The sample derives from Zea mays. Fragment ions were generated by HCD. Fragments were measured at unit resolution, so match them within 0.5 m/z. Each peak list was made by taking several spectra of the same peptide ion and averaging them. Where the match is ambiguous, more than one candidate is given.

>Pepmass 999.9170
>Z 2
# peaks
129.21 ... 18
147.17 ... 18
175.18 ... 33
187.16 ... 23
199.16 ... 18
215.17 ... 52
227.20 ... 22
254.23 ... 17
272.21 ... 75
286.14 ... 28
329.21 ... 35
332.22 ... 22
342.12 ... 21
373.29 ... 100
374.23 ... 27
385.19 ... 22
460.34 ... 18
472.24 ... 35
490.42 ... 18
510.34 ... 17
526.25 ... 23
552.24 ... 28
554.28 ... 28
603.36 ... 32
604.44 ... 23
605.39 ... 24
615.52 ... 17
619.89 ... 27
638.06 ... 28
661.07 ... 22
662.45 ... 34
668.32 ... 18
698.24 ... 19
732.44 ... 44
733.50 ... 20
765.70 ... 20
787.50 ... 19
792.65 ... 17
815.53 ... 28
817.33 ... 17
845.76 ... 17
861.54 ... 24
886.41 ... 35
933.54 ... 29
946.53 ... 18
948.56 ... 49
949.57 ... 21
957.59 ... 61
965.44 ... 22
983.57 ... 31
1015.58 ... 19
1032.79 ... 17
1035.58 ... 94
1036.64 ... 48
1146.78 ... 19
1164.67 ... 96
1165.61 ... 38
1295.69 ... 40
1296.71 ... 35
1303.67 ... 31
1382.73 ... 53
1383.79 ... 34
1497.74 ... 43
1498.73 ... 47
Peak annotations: 175.18 y1 | 272.21 y2 | 472.24 y4 | 603.36 y5 | 732.44 y6 | 861.54 y7 | 948.56 y8 | 1035.58 y9 | 1164.67 y10 | 1295.69 y11 | 1382.73 y12 | 1497.74 y13 | 215.17 b2 | 286.14 b3 | 254.23 y2-18 | 817.33 b8-18 | 187.16 a2 | 373.29 y3 or b4 | 733.50 y6 isotope | 949.57 y8 isotope | 1036.64 y9 isotope | 1165.61 y10 isotope | 1296.71 y11 isotope | 1383.79 y12 isotope | 1498.73 y13 isotope
Peptide: VDASEDSMESSEEMVTPR 99%
Modifications: none
Formula: C78H127N21O36S2
Calculated monoisotopic mass: 1997.8194 Da
Explained intensity: 54%
Cleavages seen: 14 of 17